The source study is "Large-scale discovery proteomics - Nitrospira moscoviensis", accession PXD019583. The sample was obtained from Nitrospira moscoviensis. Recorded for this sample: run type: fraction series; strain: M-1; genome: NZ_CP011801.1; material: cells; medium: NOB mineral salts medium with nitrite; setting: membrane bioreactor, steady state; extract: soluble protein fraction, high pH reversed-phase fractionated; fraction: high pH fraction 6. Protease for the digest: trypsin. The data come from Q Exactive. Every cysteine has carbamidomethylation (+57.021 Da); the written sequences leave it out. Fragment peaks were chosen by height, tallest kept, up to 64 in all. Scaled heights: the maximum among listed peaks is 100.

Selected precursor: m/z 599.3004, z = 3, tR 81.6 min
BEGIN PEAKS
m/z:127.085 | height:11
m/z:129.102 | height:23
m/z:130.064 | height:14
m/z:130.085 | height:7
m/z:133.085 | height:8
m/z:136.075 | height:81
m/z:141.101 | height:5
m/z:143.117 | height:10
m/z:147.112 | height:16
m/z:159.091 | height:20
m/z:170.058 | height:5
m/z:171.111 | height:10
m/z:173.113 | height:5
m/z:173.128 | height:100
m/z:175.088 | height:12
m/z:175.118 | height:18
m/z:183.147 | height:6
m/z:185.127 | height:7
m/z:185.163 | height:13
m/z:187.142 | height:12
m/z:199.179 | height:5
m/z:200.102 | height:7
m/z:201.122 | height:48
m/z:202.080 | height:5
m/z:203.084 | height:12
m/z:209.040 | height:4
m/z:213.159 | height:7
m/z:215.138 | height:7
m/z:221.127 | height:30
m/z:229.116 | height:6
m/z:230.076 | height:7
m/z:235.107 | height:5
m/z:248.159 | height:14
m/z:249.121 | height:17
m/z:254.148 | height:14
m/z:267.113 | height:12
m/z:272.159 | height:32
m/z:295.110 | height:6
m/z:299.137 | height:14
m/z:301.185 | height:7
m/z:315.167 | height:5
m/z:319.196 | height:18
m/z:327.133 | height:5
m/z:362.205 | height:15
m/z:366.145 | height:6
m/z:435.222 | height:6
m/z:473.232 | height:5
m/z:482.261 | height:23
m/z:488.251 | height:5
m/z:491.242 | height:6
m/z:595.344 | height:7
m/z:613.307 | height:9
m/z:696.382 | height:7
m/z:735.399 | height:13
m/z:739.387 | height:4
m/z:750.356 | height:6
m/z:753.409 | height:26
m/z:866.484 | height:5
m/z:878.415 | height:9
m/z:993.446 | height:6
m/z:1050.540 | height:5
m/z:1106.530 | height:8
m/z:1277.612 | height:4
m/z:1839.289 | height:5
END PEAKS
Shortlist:
#1 SLAMYYSNLGTIYATK [almost certain, 99%]
Mods: none; Share of listed intensity explained: 68%; Cleavages seen: 10 of 15; From protein: Uncharacterized protein (NITMOv2_3620, A0A0K2GHC3); Protein's organism: Nitrospira moscoviensis; Residues whose order the peaks leave open: S1-L2, M4-N8
Peak identities: {"173.128": "a2", "136.075": "imm. Y", "201.122": "b2", "272.159": "b3", "753.409": "y7", "482.261": "y4", "129.102": "y1-H2O", "319.196": "y3", "147.112": "y1", "248.159": "y2", "254.148": "b3-H2O", "299.137": "YY-CO internal", "735.399": "y7-H2O", "175.088": "AM-CO internal", "203.084": "AM internal", "267.113": "MY-CO internal", "187.142": "TI-CO internal", "143.117": "LG-CO internal", "171.111": "LG internal", "185.127": "LA internal", "595.344": "y5", "301.185": "y3-H2O", "696.382": "y6", "130.085": "y1-NH3", "215.138": "TI internal", "435.222": "GTIY internal", "366.145": "AMY internal", "295.110": "MY internal", "866.484": "y8", "202.080": "SN internal", "327.133": "YY internal", "235.107": "YA internal", "1050.540": "y10-NH3"}